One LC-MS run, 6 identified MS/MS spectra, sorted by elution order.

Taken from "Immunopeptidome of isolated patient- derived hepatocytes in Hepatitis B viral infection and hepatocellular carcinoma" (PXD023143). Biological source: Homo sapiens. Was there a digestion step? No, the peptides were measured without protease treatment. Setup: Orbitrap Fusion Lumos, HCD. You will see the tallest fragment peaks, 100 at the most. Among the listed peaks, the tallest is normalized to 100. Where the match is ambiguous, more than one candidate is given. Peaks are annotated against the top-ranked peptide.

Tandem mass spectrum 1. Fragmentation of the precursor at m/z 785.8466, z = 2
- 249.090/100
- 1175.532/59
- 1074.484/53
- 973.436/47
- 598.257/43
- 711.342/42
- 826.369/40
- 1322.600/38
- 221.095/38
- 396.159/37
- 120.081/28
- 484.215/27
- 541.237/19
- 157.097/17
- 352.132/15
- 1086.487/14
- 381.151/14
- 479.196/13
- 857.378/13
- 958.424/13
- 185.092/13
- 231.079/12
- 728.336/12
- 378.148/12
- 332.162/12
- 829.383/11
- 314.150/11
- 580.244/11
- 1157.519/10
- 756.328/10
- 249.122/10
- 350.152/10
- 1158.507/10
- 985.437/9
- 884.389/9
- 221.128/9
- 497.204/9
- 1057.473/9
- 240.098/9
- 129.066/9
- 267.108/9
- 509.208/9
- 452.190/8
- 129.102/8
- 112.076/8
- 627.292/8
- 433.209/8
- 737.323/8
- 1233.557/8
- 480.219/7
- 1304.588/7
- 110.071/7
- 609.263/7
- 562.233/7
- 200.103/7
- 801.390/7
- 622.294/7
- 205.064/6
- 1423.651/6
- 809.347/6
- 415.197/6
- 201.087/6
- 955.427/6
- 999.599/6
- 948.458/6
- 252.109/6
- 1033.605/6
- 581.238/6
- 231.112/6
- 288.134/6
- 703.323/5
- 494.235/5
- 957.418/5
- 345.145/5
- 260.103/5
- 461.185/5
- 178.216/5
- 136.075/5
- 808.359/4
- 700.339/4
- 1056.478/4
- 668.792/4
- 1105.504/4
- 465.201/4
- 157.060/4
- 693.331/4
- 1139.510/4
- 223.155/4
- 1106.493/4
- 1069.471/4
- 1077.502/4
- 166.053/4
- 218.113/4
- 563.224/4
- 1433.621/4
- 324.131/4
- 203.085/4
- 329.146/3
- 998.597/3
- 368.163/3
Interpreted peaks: y2 +QA = 218.113 | y4 +HE = 484.215 | y5 +G = 541.237 | y7 +LG = 711.342 | y8 +D = 826.369 | y10 +TF = 1074.484 | y11 +T = 1175.532 | y12 +F = 1322.600 | y13 +T = 1423.651 | b2 +M[+15.9949]T = 249.090 | b3 +F = 396.159 | b4 +T = 497.204 | b5 +T = 598.257 | b8 +FDL = 973.436 | y2-18 = 200.103 | y2-17 = 201.087 | y3-18 = 329.146 | y7-18 = 693.331 | y8-18 = 808.359 | y8-17 = 809.347 | y10-18 = 1056.478 | y11-18 = 1157.519 | y11-17 = 1158.507 | y12-18 = 1304.588 | y13-18^2+ = 703.323 | b2-64 = 185.092 | b2-18 = 231.079 | b3-64 = 332.162 | b3-18 = 378.148 | b4-64 = 433.209 | b4-18 = 479.196 | b5-18 = 580.244 | b8-18 = 955.427 | b10-18 = 1069.471 | a2 = 221.095 | a3 = 368.163 | TF-28 internal = 221.128 | TF-18 internal = 231.112 | TF internal = 249.122 | GGH internal = 252.109 | HE internal = 267.108 | GHE internal = 324.131 | GGHE internal = 381.151 | GHEQ internal = 452.190 | TTFD internal = 465.201 | immonium H = 110.071 | immonium F = 120.081
Candidate sequences:
- M[+15.9949]TFTTFDLGGHEQA: 0.99

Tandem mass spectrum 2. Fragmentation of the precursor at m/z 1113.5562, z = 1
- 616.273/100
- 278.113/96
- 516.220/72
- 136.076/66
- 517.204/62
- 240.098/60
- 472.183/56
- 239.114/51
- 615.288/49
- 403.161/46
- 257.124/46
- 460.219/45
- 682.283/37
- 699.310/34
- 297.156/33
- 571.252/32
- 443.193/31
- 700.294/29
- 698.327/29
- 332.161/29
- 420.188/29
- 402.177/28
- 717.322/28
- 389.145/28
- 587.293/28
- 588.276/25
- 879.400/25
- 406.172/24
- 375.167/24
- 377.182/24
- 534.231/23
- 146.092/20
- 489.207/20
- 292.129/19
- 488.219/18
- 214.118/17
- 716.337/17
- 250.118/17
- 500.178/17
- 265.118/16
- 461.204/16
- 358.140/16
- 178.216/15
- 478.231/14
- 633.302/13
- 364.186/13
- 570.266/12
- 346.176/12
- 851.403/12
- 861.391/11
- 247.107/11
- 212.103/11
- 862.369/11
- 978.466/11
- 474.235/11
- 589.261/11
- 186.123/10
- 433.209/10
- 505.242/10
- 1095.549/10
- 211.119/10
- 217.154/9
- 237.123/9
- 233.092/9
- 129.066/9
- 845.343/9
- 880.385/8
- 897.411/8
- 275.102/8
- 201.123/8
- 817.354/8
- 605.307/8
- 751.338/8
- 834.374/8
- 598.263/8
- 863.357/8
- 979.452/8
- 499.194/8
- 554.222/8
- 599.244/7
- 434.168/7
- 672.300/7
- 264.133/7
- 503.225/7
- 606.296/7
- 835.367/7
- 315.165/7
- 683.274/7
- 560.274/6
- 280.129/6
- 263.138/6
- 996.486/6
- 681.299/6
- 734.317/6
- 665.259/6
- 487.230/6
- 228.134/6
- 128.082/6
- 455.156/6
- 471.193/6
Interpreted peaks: y2 +VV = 217.154 | b2 +QQ = 257.124 | b3 +Y = 420.188 | b4 +N = 534.231 | b5 +V = 633.302 | b7 +TY = 897.411 | b8 +V = 996.486 | b4-18 = 516.220 | b4-17 = 517.204 | b5-18 = 615.288 | b5-17 = 616.273 | b6-18 = 716.337 | b6-17 = 717.322 | b7-18 = 879.400 | b7-17 = 880.385 | b8-18 = 978.466 | b8-17 = 979.452 | a5 = 605.307 | prec-18 = 1095.549 | NVT-18 internal = 297.156 | NVT internal = 315.165 | VTY-18 internal = 346.176 | VTY internal = 364.186 | YNV internal = 377.182 | QYN internal = 406.172 | YNVT internal = 478.231 | QYNV internal = 505.242 | immonium Y = 136.076
Candidate sequences:
- QQYNVTYVV: 0.98

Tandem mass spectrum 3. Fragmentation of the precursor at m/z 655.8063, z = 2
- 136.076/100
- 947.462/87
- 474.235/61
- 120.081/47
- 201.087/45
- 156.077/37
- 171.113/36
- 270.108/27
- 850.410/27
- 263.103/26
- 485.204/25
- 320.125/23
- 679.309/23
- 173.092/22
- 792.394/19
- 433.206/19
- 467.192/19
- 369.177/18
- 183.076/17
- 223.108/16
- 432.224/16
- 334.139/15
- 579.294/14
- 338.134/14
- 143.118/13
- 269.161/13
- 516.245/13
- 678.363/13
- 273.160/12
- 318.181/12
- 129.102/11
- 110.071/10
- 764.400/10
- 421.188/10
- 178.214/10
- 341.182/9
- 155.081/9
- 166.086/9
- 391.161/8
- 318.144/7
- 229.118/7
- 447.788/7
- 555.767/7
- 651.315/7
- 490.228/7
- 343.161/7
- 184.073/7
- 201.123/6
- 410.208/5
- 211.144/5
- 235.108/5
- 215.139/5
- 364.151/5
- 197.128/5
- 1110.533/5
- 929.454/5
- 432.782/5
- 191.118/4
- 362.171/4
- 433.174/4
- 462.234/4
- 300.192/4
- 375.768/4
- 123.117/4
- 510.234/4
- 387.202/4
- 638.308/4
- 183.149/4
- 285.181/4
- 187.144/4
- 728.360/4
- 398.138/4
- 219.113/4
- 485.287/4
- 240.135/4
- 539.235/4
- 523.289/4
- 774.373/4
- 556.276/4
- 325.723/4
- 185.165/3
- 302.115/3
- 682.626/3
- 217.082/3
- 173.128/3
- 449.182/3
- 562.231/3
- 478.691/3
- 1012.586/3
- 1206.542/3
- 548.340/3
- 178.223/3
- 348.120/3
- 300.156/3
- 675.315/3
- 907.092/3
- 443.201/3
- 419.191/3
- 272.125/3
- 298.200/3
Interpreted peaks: y1 +H = 156.077 | y2 +L = 269.161 | y3 +Y = 432.224 | y4 +F = 579.294 | y5 +V = 678.363 | y7 +GD = 850.410 | y8 +P = 947.462 | y8^2+ = 474.235 | y9 +Y = 1110.533 | y9^2+ = 555.767 | b2 +EA = 201.087 | b3 +Y = 364.151 | y8-18 = 929.454 | b2-18 = 183.076 | a2 = 173.092 | PG internal = 155.081 | AY internal = 235.108 | PGD internal = 270.108 | GDV internal = 272.125 | YPG internal = 318.144 | DVF internal = 362.171 | PGDV internal = 369.177 | VFY internal = 410.208 | GDVF internal = 419.191 | YPGD internal = 433.174 | PGDVF internal = 516.245 | VFYL internal = 523.289 | PGDVFY internal = 679.309 | immonium H = 110.071 | immonium F = 120.081 | immonium Y = 136.076
Candidate sequences:
- EAYPGDVFYLH: 0.99

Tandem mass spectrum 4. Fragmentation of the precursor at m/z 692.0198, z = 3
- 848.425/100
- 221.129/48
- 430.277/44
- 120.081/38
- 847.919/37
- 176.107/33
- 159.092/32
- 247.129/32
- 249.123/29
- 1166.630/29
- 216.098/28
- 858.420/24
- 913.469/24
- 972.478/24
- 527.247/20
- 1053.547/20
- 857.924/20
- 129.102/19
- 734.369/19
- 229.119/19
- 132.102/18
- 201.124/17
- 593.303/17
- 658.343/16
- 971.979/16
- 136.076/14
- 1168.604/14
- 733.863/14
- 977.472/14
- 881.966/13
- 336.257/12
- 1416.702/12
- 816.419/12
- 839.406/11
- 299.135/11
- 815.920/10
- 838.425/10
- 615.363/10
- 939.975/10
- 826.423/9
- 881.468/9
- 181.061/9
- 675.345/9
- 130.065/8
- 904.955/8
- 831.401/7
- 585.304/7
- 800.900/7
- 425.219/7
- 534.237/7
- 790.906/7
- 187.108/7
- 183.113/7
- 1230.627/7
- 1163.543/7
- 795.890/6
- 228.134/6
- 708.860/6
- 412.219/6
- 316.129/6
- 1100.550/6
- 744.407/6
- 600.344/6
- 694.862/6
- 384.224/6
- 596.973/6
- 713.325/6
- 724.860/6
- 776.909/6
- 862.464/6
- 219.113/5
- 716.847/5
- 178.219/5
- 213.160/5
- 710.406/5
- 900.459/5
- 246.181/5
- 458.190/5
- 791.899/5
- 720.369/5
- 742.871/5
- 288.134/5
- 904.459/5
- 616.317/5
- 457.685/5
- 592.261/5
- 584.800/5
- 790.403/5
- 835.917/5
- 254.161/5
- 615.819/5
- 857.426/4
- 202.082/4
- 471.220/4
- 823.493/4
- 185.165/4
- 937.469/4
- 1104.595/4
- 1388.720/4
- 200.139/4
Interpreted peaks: y1 +L = 132.102 | y2 +D = 247.129 | y6 = 658.343 | y15^2+ = 913.469 | b2 +FT = 249.123 | b5 +PRL = 615.363 | b10 = 1230.627 | b10^2+ = 615.819 | b11 +W = 1416.702 | b11^2+ = 708.860 | b13^2+ +PS = 800.900 | b14^2+ +N = 857.924 | b16^2+ +LD = 971.979 | y2-18 = 229.119 | y15-64^2+ = 881.468 | y15-18^2+ = 904.459 | y15-17^2+ = 904.955 | b13-18^2+ = 791.899 | a2 = 221.129 | a11 = 1388.720 | PSN internal = 299.135 | PSNL internal = 412.219 | PSNLD internal = 527.247 | immonium F = 120.081 | immonium W = 159.092 | b10^2+ M+1 = 616.317 | b14^2+ M+1 = 858.420 | y15-64^2+ M+1 = 881.966 | b16^2+ M+1 = 972.478
Candidate sequences:
- FTPRLPM[+15.9949]NKEWPSNLDL: 0.99
Likely also present: SQIDDLYSTIKV (2+, m/z 691.36): b2 = 216.098 | y2 = 246.181 | y6 = 710.406 | y7 = 823.493 | y9 = 1053.547 | y10 = 1166.630

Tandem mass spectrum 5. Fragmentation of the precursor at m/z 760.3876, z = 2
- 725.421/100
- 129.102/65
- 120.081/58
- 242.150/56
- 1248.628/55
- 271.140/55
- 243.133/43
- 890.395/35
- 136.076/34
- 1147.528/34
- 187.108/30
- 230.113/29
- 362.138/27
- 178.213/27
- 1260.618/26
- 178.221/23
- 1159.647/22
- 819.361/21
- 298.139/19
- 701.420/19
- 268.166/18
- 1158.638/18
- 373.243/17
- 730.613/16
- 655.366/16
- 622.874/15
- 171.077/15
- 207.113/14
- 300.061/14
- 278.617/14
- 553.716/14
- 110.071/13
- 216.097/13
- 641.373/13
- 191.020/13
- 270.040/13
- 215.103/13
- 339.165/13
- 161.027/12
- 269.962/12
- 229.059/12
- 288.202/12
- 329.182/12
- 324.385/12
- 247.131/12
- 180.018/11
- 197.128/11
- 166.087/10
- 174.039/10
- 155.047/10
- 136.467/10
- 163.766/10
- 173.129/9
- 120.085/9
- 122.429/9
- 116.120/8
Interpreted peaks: y3 +LQL = 373.243 | y6 +AKE = 701.420 | y10 = 1158.638 | b2 +DV = 215.103 | b3 +M[+15.9949] = 362.138 | b7 = 819.361 | b8 +A = 890.395 | b10 +KE = 1147.528 | b11 +L = 1260.618 | y2-18 = 242.150 | y2-17 = 243.133 | b3-64 = 298.139 | a2 = 187.108 | AKE internal = 329.182 | y10 M+1 = 1159.647
Candidate sequences:
- DVM[+15.9949]SEQLAKELQL: 0.95

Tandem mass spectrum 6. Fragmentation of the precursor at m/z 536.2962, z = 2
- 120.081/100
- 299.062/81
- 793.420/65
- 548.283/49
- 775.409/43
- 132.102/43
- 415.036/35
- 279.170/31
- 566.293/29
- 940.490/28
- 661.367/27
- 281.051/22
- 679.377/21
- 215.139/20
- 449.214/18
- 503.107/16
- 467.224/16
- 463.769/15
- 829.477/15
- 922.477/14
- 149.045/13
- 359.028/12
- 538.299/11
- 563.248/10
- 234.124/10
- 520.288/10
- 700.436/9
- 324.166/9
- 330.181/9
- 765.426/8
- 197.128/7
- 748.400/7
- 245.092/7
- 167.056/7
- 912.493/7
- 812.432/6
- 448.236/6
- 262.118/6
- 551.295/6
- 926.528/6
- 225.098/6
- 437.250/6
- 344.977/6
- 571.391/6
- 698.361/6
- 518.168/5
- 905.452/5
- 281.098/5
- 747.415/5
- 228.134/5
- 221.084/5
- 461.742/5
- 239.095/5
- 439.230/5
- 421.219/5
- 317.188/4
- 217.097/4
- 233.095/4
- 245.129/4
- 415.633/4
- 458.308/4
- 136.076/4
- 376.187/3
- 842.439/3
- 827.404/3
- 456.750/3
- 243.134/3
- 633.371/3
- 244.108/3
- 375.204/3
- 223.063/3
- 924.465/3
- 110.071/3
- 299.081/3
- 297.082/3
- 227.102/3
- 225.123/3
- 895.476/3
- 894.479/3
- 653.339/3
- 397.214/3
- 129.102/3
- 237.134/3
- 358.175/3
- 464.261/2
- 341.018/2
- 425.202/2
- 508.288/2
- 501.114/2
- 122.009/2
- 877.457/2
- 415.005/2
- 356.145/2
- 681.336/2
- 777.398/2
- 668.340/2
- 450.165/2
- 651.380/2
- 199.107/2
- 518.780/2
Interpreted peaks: y1 +L = 132.102 | y2 +F = 279.170 | b2 +EI = 243.134 | b4 +SH = 467.224 | b5 +V = 566.293 | b6 +L = 679.377 | b7 +N = 793.420 | b7^2+ = 397.214 | b8 +F = 940.490 | y3-18 = 375.204 | y3-17 = 376.187 | y7-17 = 812.432 | b2-18 = 225.123 | b4-18 = 449.214 | b5-18 = 548.283 | b6-18 = 661.367 | b7-18 = 775.409 | b8-18 = 922.477 | b8-18^2+ = 461.742 | a2 = 215.139 | a4 = 439.230 | a5 = 538.299 | a6 = 651.380 | a7 = 765.426 | a8 = 912.493 | SH internal = 225.098 | LN internal = 228.134 | NF-28 internal = 234.124 | HV internal = 237.134 | NF internal = 262.118 | SHV internal = 324.166 | ISHV internal = 437.250 | HVLN internal = 464.261 | immonium H = 110.071 | immonium F = 120.081
Candidate sequences:
- EISHVLNFL: 0.95